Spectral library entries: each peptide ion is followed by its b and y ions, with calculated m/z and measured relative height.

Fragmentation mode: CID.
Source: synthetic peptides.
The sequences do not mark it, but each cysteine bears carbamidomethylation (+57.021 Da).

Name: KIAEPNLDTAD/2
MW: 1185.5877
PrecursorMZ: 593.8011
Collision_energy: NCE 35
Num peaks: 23
205.082 82 y_2
242.186 22 b_2
270.163 24 b_5^2+
306.130 51 y_3
313.223 85 b_3
327.184 1 b_6^2+
421.157 104 y_4
441.240 17 b_8^2+
442.266 999 b_4
491.764 176 b_9^2+
527.282 897 b_10^2+
534.241 36 y_5
539.319 13 b_5
648.284 9 y_6
653.362 48 b_6
745.336 850 y_7
766.446 277 b_7
874.379 156 y_8
881.473 171 b_8
945.416 45 y_9
982.520 254 b_9
1053.557 51 b_10
1058.500 5 y_10

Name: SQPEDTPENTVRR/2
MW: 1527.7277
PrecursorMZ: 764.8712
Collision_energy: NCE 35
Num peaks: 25
216.098 1 b_2
313.151 4 b_3
331.220 9 y_2
387.714 25 y_6^2+
430.288 7 y_3
436.241 28 y_7^2+
442.193 10 b_4
486.765 999 y_8^2+
531.336 15 y_4
544.278 154 y_9^2+
557.220 34 b_5
645.379 91 y_5
657.326 360 y_11^2+
658.268 49 b_6
677.815 12 b_12^2+
721.355 23 y_12^2+
774.422 9 y_6
871.474 57 y_7
884.363 16 b_8
972.522 128 y_8
998.406 2 b_9
1087.549 13 y_9
1198.522 6 b_11
1313.644 32 y_11
1354.623 88 b_12

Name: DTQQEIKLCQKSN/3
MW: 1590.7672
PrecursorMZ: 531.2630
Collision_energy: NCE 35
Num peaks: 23
174.598 1 y_3^2+
220.093 35 y_2
238.627 7 y_4^2+
318.642 40 y_5^2+
345.140 63 b_3
422.214 35 b_7^2+
473.199 148 b_4
476.246 233 y_4
478.756 78 b_8^2+
602.242 226 b_5
622.801 51 b_10^2+
636.277 305 y_5
688.354 999 y_11^2+
715.326 213 b_6
730.364 308 b_12^2+
749.361 139 y_6
843.421 55 b_7
877.456 13 y_7
956.505 26 b_8
990.540 10 y_8
1116.535 9 b_9
1119.583 2 y_9
1244.594 3 b_10

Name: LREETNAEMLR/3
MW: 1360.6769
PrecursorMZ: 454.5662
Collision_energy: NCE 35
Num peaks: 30
144.605 6 y_2^2+
175.119 109 y_1
200.121 11 b_3^2+
210.125 41 y_3^2+
270.192 52 b_2
274.647 50 y_4^2+
288.203 259 y_2
310.165 227 y_5^2+
315.166 106 b_5^2+
367.187 250 y_6^2+
372.188 351 b_6^2+
399.235 480 b_3
407.706 731 b_7^2+
417.711 85 y_7^2+
419.243 999 y_3
472.228 393 b_8^2+
482.232 24 y_8^2+
528.278 98 b_4
537.748 83 b_9^2+
546.753 40 y_9^2+
548.286 990 y_4
594.290 62 b_10^2+
619.323 414 y_5
624.804 25 y_10^2+
629.325 155 b_5
733.366 80 y_6
743.368 138 b_6
814.405 71 b_7
943.448 16 b_8
1074.488 5 b_9

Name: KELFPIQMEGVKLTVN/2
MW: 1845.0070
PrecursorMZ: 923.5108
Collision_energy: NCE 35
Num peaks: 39
258.145 8 b_2
333.177 11 y_3
371.229 64 b_3
430.248 12 y_8^2+
446.261 29 y_4
494.270 7 b_8^2+
518.297 425 b_4
574.356 162 y_5
587.302 24 b_10^2+
615.350 24 b_5
616.339 21 y_11^2+
636.836 24 b_11^2+
664.866 120 y_12^2+
673.424 38 y_6
700.884 56 b_12^2+
728.434 200 b_6
730.446 153 y_7
738.400 94 y_13^2+
757.426 251 b_13^2+
807.950 356 b_14^2+
856.493 350 b_7
857.484 999 b_15^2+
859.463 235 y_15^2+
859.488 235 y_8
987.533 140 b_8
990.529 130 y_9
1116.576 266 b_9
1118.587 69 y_10
1173.597 62 b_10
1231.672 44 y_11
1272.666 546 b_11
1328.724 688 y_12
1400.761 148 b_12
1475.793 79 y_13
1513.845 50 b_13
1588.877 53 y_14
1614.892 7 b_14
1713.961 3 b_15
1717.919 32 y_15

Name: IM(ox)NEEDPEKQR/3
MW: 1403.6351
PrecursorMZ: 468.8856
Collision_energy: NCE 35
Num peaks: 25
152.092 1 y_2^2+
175.119 10 y_1
216.140 10 y_3^2+
261.127 88 b_2
280.661 3 y_4^2+
303.178 29 y_2
329.188 999 y_5^2+
375.170 17 b_3
386.701 186 y_6^2+
431.272 120 y_3
451.222 117 y_7^2+
504.212 36 b_4
551.740 1 b_9^2+
560.315 35 y_4
633.255 40 b_5
646.283 635 y_10^2+
657.368 67 y_5
748.282 169 b_6
772.395 14 y_6
845.335 1 b_7
901.437 11 y_7
974.377 4 b_8
1030.480 1 y_8
1102.472 1 b_9
1144.523 1 y_9

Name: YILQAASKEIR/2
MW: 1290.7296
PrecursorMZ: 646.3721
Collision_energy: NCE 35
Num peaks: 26
277.155 246 b_2
288.203 530 y_2
316.690 3 y_5^2+
352.208 2 y_6^2+
387.727 46 y_7^2+
390.239 65 b_3
417.246 128 y_3
438.253 2 b_8^2+
451.756 106 y_8^2+
508.298 999 y_9^2+
518.297 55 b_4
545.341 113 y_4
559.316 4 b_10^2+
564.840 128 y_10^2+
589.334 91 b_5
632.373 353 y_5
660.372 32 b_6
703.410 570 y_6
747.404 32 b_7
774.447 827 y_7
875.499 39 b_8
902.505 468 y_8
1004.541 476 b_9
1015.589 419 y_9
1117.625 75 b_10
1128.674 4 y_10

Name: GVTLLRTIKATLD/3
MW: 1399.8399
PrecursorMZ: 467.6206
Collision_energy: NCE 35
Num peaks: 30
134.045 9 y_1
157.097 43 b_2
247.129 11 y_2
258.145 15 b_3
274.158 2 y_5^2+
320.711 78 b_6^2+
330.700 4 y_6^2+
348.177 4 y_3
371.229 34 b_4
371.235 34 b_7^2+
381.224 11 y_7^2+
419.214 44 y_4
427.777 85 b_8^2+
459.274 44 y_8^2+
484.313 11 b_5
491.824 2 b_9^2+
515.816 134 y_9^2+
527.343 8 b_10^2+
547.309 81 y_5
572.358 121 y_10^2+
577.866 40 b_11^2+
622.882 999 y_11^2+
634.408 251 b_12^2+
640.414 6 b_6
660.393 9 y_6
672.417 6 y_12^2+
741.462 6 b_7
761.440 41 y_7
854.546 37 b_8
1053.678 1 b_10

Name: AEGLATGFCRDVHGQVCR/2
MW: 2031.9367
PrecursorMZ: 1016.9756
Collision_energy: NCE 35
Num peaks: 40
335.150 19 y_2
371.193 33 b_4
434.218 14 y_3
442.230 8 b_5
532.253 1 b_10^2+
543.277 5 b_6
562.277 29 y_4
563.780 12 y_9^2+
600.299 7 b_7
619.298 117 y_5
707.830 29 b_13^2+
717.330 12 y_11^2+
736.341 29 b_14^2+
747.367 12 b_8
756.357 104 y_6
796.364 20 y_13^2+
800.370 71 b_15^2+
831.883 30 y_14^2+
849.904 46 b_16^2+
855.425 620 y_7
916.936 999 y_16^2+
929.920 26 b_17^2+
970.452 114 y_8
981.457 36 y_17^2+
1063.499 58 b_10
1126.553 9 y_9
1178.526 597 b_11
1277.594 65 b_12
1286.584 9 y_10
1414.653 111 b_13
1433.652 5 y_11
1471.675 32 b_14
1490.674 7 y_12
1591.722 1 y_13
1599.733 19 b_15
1662.759 1 y_14
1698.802 21 b_16
1775.843 1 y_15
1832.864 1 y_16
1858.832 14 b_17

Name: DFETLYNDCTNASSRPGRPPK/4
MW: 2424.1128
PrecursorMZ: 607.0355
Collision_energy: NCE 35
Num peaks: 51
171.113 1 y_3^2+
217.803 5 y_6^3+
244.166 3 y_2
249.163 4 y_4^2+
263.103 114 b_2
269.836 2 y_7^3+
298.847 3 y_8^3+
326.200 6 y_6^2+
341.218 3 y_3
351.537 4 y_10^3+
389.551 5 y_11^3+
392.145 69 b_3
404.251 6 y_7^2+
423.234 14 y_12^3+
447.767 11 y_8^2+
476.577 48 y_13^3+
491.283 83 y_9^2+
493.193 58 b_4
497.319 5 y_4
514.920 64 y_14^3+
526.802 74 y_10^2+
552.934 83 y_15^3+
554.341 38 y_5
583.823 145 y_11^2+
634.347 139 y_12^2+
644.983 193 y_17^3+
651.394 25 y_6
678.666 792 y_18^3+
695.641 9 b_18^3+
714.362 134 y_13^2+
721.680 999 y_19^3+
760.343 5 b_20^3+
769.340 35 b_6
770.703 24 y_20^3+
771.876 228 y_14^2+
807.495 2 y_7
828.897 87 y_15^2+
883.383 10 b_7
894.527 1 y_8
910.429 31 y_16^2+
936.397 7 b_16^2+
966.971 4 y_17^2+
981.559 2 y_9
998.410 5 b_8
1017.495 1 y_18^2+
1052.596 1 y_10
1082.016 1 y_19^2+
1155.550 1 y_20^2+
1158.441 2 b_9
1259.489 1 b_10
1267.687 1 y_12

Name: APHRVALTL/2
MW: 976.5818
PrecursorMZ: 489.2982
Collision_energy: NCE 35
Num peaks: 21
169.097 12 b_2
233.150 84 y_2
281.166 2 b_5^2+
306.156 10 b_3
316.685 19 b_6^2+
336.724 1 y_6^2+
346.234 22 y_3
373.227 72 b_7^2+
405.253 999 y_7^2+
417.271 3 y_4
423.751 484 b_8^2+
453.780 82 y_8^2+
462.257 18 b_4
516.339 9 y_5
561.326 20 b_5
632.363 74 b_6
672.440 27 y_6
745.447 117 b_7
809.499 47 y_7
846.494 103 b_8
906.552 1 y_8